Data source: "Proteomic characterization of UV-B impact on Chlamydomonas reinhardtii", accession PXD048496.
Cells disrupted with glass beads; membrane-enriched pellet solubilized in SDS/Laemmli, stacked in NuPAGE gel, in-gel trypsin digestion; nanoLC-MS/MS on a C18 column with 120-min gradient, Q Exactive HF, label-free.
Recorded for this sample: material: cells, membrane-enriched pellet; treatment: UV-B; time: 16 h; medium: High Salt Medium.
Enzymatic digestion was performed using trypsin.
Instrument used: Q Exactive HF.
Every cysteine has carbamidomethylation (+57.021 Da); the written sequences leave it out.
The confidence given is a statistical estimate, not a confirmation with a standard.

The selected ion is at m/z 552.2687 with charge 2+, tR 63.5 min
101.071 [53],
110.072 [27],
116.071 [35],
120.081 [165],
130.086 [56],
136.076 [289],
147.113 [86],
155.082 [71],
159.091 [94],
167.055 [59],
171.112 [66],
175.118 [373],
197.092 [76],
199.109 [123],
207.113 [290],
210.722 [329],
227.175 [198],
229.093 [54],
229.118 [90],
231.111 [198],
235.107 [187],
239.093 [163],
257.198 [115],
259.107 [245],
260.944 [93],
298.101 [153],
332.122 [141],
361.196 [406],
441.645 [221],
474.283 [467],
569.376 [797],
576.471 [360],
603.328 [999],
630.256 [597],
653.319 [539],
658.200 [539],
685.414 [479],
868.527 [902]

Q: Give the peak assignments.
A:
* 175.12 = y1 +R
* 361.20 = y2 +W
* 474.28 = y3 +L
* 603.33 = y4 +E
* 259.11 = b2 +(pyro)-QF
* 630.26 = b6
* 231.11 = a2
* 101.07 = Imm-Q
* 120.08 = Imm-F
* 159.09 = Imm-W

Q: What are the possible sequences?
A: (pyro)-QFGGQELWR
Confidence: 98%

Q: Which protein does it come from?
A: NADP-dependent oxidoreductase domain-containing protein (CHLRE_12g518900v5, A0A2K3D3Y6), residues 285 to 293.

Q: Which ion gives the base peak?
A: The ion at m/z 603.328 is y4, corresponding to the last 4 residues (ELWR), charge 1+.

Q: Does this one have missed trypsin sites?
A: There are none.